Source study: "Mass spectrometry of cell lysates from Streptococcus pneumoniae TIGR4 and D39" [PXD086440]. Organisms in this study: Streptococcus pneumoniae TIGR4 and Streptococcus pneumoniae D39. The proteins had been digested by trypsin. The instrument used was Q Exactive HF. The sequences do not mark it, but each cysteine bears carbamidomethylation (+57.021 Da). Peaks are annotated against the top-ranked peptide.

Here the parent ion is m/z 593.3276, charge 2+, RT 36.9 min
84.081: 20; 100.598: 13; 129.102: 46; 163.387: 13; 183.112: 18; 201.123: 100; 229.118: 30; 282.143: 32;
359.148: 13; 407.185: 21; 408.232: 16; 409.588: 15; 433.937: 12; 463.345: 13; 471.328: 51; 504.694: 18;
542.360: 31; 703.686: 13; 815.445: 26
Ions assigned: y4 (471.328), y5 (542.360), y8^2 (408.232), b2 (229.118), y1-H2O (129.102), b3-H2O (282.143), a2 (201.123), K-NH3 immonium (84.081)
ID: EVAASADAPVKK (highly likely)
PTMs: none; Formula: C51H88N14O18; Calculated mass: 1184.6401 Da; Precursor mass error: +0.5 ppm; Backbone bonds with an ion: 4 of 11; Protein: DUF4231 domain-containing protein (SPD_1729, A0A0H2ZND7); Protein's organism: Streptococcus pneumoniae; Residues the ladder does not order: E1-V2, S5-D7, P9-K12